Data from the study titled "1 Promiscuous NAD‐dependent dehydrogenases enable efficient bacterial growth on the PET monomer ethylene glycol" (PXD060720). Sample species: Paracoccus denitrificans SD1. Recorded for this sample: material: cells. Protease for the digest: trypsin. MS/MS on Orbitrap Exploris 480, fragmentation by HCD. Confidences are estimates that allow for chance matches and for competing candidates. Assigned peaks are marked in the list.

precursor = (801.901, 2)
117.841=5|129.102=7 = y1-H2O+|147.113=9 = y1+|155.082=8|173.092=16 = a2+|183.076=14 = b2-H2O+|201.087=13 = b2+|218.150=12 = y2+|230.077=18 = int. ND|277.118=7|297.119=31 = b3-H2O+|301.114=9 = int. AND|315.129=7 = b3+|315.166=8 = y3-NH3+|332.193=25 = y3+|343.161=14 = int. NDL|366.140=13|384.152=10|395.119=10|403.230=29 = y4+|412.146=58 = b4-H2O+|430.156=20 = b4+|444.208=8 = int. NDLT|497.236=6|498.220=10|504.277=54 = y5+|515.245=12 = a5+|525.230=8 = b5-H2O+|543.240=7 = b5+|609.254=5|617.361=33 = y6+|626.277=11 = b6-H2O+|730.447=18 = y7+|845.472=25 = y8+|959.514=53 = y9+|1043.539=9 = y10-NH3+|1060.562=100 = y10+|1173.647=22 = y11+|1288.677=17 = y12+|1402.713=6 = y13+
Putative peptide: EANDLTNDLLTANAK
Reliability: confident
Modified residues: none | Chemical formula: C66H111N19O27 | Theoretical neutral mass: 1601.7897 Da | Explained intensity: 90% | Bonds covered: 13 of 14 | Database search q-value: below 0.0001 | From protein: Toxic anion resistance family protein (Pden_2951, A1B691) | Position in protein: 302-316 | Species: Paracoccus denitrificans | Measured neutral mass: 1601.787 Da | Stretches of unproven order: E1-A2